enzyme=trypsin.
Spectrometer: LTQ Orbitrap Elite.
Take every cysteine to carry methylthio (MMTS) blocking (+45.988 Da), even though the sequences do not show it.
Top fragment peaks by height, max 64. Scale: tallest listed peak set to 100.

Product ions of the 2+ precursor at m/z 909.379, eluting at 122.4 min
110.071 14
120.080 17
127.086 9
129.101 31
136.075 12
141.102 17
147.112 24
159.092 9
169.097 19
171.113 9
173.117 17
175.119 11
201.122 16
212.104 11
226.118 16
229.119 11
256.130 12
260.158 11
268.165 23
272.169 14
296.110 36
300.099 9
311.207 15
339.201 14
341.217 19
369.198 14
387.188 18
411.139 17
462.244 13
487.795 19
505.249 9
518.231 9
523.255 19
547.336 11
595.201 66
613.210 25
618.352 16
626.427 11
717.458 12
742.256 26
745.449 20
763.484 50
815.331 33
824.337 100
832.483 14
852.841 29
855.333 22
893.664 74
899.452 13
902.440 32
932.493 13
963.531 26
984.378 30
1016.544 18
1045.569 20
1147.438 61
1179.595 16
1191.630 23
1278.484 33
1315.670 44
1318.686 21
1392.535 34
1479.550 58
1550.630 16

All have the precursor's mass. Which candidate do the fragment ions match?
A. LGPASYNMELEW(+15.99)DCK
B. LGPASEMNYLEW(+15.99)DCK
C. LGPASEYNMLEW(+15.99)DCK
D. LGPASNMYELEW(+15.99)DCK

Option D: LGPASNMYELEW(+15.99)DCK.

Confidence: good
Assignments: y1-H2O+ (129.10); immonium Y (136.08); internal PA-CO (141.10); y1+ (147.11); immonium W (159.09); internal PA (169.10); b2+ (171.11); internal GPA (226.12); internal PAS (256.13); b3+ (268.17); y2+ (296.11); a4+ (311.21); b4+ (339.20); y3+ (411.14); b6-NH3+ (523.26); y4-H2O+ (595.20); y4+ (613.21); y5+ (742.26); y13-H2O++ (815.33); y13++ (824.34); y14++ (852.84); y6+ (855.33); y7+ (984.38); y8+ (1147.44); y9+ (1278.48); y10+ (1392.54); y11+ (1479.55)